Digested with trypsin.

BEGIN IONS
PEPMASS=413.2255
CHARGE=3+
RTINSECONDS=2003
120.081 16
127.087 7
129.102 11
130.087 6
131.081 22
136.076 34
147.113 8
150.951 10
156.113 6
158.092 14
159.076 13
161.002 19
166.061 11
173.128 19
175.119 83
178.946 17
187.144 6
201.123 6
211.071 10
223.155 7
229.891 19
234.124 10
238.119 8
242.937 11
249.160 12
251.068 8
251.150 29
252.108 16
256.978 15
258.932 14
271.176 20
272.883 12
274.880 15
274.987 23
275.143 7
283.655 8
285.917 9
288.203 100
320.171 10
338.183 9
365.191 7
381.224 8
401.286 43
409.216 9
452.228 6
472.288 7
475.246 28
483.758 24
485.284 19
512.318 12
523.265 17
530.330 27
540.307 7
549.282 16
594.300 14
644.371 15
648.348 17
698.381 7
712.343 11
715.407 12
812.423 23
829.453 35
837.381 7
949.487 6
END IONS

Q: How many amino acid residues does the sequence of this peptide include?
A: 11 residues in total.

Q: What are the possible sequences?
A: ASLHNANEILR
Posterior probability: 0.99

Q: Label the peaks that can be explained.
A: [(131.081, "a2+"), (158.092, "y1-NH3+"), (159.076, "b2+"), (173.128, "internal SL-CO"), (175.119, "y1+"), (201.123, "internal SL"), (223.155, "internal LH-CO"), (251.150, "internal LH"), (252.108, "internal HN"), (271.176, "y2-NH3+"), (288.203, "y2+"), (320.171, "internal SLH-H2O"), (338.183, "internal SLH"), (365.191, "internal LHN"), (381.224, "a4+"), (401.286, "y3+"), (409.216, "b4+"), (452.228, "internal SLHN"), (475.246, "y8-NH3++"), (483.758, "y8++"), (512.318, "y4-H2O+"), (523.265, "b5+"), (530.330, "y4+"), (540.307, "y9++"), (594.300, "b6+"), (644.371, "y5+"), (698.381, "y6-NH3+"), (715.407, "y6+"), (812.423, "y7-NH3+"), (829.453, "y7+"), (837.381, "b8+"), (949.487, "y8-NH3+")]

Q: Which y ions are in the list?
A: y1, y2, y3, y4, y5, y6, y7, y8 and y9.

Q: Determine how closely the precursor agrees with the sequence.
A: Calc. m/z 413.2264, error -2.3 ppm.